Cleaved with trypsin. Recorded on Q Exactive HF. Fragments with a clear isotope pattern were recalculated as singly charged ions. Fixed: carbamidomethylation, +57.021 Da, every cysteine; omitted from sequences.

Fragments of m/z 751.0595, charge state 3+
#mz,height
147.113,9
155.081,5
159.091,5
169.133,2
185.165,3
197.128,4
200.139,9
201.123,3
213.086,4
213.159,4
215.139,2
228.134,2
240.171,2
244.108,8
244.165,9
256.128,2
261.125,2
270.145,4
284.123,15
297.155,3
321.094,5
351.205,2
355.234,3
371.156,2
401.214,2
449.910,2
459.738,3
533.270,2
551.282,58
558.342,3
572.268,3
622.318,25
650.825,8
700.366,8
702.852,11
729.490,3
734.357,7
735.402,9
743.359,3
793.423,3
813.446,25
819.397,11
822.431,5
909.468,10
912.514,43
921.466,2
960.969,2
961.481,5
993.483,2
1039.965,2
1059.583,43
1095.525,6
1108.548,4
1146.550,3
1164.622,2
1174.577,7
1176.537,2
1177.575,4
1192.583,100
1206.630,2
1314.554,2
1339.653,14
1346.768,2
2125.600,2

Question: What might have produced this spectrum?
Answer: KASNLEGLVFPGESSLAPGSYK 99%

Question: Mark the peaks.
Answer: 147.113: y1 +K, 551.282: y5, 622.318: y6 +A, 735.402: y7 +L, 822.431: y8 +S, 909.468: y9 +S, 1095.525: y11 +GE, 1192.583: y12 +P, 1339.653: y13 +F, 200.139: b2 +KA, 401.214: b4 +SN, 700.366: b7 +LEG, 813.446: b8 +L, 912.514: b9 +V, 1059.583: b10 +F, 533.270: y5-H2O, 1174.577: y12-H2O, 270.145: b3-NH3, 155.081: int PG, 185.165: int LV-CO, 201.123: int SL, 213.159: int LV, 228.134: int NL, 284.123: int PGE, 371.156: int PGES

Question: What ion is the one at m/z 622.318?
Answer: You are looking at y6 at m/z 622.318, which corresponds to the last 6 residues (APGSYK), charge 1+.